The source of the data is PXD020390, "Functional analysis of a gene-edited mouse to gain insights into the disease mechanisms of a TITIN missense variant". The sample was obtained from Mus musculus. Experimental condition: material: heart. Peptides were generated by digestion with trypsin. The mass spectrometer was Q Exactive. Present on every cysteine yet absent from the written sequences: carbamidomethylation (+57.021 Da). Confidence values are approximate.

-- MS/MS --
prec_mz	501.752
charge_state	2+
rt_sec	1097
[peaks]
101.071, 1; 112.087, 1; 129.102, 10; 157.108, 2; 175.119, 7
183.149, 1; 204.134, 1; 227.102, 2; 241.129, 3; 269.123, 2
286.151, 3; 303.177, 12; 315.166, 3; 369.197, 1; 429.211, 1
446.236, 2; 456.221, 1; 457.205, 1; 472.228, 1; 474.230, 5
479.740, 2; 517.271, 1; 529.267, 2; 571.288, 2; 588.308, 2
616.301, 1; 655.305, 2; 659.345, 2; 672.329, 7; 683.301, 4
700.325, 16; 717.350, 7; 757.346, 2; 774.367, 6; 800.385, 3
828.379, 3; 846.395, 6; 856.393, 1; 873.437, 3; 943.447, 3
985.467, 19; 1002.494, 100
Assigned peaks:
prec 1002.494
b6 700.325
y2 303.177
y1 175.119
a6 672.329
y6 717.350
y7 846.395
b4 474.230
b6-NH3 683.301
b7 828.379
b2 286.151
a7 800.385
a4 446.236
b2-NH3 269.123
b5 571.288
y1-H2O 157.108
y4 529.267
b4-H2O 456.221
immonium R-NH3 112.087
b4-NH3 457.205
y5 616.301
immonium Q 101.071
Putative peptide: RETSPEQR (99%)
Mods: none | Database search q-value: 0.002 | Protein's organism: Mus musculus | Termini: one end was not made by the enzyme | Order not fixed by the main ion series: none